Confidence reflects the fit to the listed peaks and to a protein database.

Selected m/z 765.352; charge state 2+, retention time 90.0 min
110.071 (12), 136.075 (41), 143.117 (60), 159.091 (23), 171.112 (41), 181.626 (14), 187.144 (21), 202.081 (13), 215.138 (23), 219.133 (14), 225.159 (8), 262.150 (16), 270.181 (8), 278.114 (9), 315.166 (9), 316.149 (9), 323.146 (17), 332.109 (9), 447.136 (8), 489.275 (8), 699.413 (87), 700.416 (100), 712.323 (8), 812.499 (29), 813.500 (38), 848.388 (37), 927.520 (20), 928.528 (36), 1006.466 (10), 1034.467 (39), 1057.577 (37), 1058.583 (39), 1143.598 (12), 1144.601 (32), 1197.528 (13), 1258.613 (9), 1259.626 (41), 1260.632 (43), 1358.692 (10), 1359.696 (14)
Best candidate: NAHPELGEWYNSL (good)
Chemical formula: C69H96N18O22; Calculated mass: 1528.6947 Da; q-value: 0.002; Precursor neutral mass: 1528.689 Da; Cleavage: one end was not made by the enzyme; Stretches of unproven order: N1-H3, P4-E8, S12-L13
Peak identities:
110.071,H immonium
136.075,Y immonium
159.091,W immonium
219.133,y2
315.166,y3-H2O
316.149,y3-NH3
323.146,b3
848.388,b8
1006.466,a9
1034.467,b9
1197.528,b10

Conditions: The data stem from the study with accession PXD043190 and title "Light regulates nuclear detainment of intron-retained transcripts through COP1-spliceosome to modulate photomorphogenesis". Source organism: Arabidopsis thaliana. Sample conditions: genotype: DCS2 overexpression (YFP tag); treatment: immunoprecipitation bait DCS2 (YFP tag). Proteins were digested with trypsin. Fragment spectra were generated by HCD and measured on Orbitrap Fusion.